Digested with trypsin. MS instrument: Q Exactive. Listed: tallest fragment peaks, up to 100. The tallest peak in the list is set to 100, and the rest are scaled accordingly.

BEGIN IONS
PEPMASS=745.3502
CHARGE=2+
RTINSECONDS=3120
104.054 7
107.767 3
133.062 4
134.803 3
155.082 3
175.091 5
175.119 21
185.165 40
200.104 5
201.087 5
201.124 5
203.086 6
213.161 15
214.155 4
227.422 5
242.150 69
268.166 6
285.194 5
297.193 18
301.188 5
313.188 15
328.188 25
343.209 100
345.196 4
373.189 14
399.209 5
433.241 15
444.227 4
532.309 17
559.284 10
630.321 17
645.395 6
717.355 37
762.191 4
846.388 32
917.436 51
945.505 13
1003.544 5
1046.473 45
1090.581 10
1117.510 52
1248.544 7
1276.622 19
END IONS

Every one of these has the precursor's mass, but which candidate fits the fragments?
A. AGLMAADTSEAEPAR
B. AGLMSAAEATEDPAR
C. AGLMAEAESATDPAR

Candidate C, AGLMAEAESATDPAR. How many b and y ions does each candidate match? 8 for A, 6 for B and 13 for C.

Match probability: 0.99
Ion assignments: y1 = 175.119 | y3 = 343.209 | y5 = 559.284 | y6 = 630.321 | y7 = 717.355 | y8 = 846.388 | y9 = 917.436 | y10 = 1046.473 | y11 = 1117.510 | y12 = 1248.544 | b3 = 242.150 | b4 = 373.189 | b5 = 444.227 | a3 = 214.155 | a4 = 345.196 | internal MA-CO = 175.091 | internal AE = 201.087 | internal MA = 203.086 | imm(M) = 104.054
Another precursor seems to contribute: VLDASTQEIVNTAK/2 at m/z 744.90, with b2 = 213.161 | b3 = 328.188 | y4 = 433.241 | y5 = 532.309 | y6 = 645.395 | y9 = 1003.544